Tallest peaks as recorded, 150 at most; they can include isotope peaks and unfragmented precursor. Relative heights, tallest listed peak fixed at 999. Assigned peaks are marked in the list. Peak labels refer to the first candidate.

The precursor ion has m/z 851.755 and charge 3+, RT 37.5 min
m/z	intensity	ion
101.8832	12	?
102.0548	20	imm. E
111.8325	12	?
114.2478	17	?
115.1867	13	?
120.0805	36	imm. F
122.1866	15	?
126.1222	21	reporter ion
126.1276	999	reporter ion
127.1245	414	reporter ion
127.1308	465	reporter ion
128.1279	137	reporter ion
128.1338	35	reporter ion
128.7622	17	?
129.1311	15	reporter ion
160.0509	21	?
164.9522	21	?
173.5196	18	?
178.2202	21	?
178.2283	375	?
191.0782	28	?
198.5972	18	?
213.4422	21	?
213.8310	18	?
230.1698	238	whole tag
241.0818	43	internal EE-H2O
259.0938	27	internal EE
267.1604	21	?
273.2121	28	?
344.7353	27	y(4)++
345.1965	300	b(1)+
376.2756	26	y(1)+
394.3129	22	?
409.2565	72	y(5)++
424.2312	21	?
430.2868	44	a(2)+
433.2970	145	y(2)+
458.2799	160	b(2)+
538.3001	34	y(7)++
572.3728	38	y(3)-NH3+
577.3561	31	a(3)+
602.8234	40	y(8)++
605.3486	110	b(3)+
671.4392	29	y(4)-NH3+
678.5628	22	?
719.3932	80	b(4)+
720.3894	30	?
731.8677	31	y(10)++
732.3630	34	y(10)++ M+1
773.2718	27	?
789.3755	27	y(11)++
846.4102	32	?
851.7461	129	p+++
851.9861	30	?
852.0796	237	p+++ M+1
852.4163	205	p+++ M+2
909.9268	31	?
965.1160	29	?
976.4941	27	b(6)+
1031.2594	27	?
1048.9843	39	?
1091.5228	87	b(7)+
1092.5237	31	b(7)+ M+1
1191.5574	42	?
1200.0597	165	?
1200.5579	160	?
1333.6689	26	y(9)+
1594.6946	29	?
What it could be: {"[TMT6plex]-DLFNQEDEEEEEEVRGK[TMT6plex]": "90%"}
Mods: a TMT 6/10/11-plex tag on the N-terminus and a TMT 6/10/11-plex tag on K17
Chemical formula: C102[13C]8H171N25[15N]2O42
Theoretical neutral mass: 2552.2284 Da
Bond coverage: 13 of 16
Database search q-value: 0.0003
Protein match: Adenylate kinase 7 (Ak7, A0ABK0LVX3)
Species: Rattus norvegicus
Observed mass: 2552.243 Da
Order taken from the database: Q5-E6, V14-R15

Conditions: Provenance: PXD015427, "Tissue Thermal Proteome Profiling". Sampled organism(s): Rattus norvegicus. The proteins underwent trypsin digestion. The instrument in this experiment was Q Exactive; ions were fragmented by HCD.